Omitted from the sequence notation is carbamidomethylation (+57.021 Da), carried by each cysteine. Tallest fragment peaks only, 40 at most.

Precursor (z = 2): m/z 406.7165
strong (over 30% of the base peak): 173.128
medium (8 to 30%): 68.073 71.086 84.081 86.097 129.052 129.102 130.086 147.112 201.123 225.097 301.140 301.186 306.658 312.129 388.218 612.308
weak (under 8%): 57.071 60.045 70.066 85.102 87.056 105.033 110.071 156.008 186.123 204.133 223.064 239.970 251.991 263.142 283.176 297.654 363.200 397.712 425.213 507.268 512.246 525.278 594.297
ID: SLSHSPGK
Chance of being right: 99%
Formula: C34H57N11O12
Mass error: -0.5 ppm
Explained intensity: 83%
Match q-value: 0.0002
Measured neutral mass: 811.418 Da
Stretches of unproven order: none
Fragment annotation:
147.112 → y1
204.133 → y2
301.186 → y3
388.218 → y4
525.278 → y5
263.142 → y5^2+
612.308 → y6
306.658 → y6^2+
363.200 → y7^2+
201.123 → b2
425.213 → b4
512.246 → b5
129.102 → y1-18
130.086 → y1-17
186.123 → y2-18
283.176 → y3-18
507.268 → y5-18
594.297 → y6-18
297.654 → y6-18^2+
60.045 → a1
173.128 → a2
397.712 → parent-18^2+
225.097 → int(SH)
312.129 → int(SHS)
70.066 → imm P
84.081 → imm K-17
86.097 → imm L/I
110.071 → imm H

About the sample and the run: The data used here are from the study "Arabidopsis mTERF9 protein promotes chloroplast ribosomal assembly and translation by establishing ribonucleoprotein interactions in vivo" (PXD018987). The sample was taken from Arabidopsis thaliana. The protease here was trypsin. Measured on Q Exactive.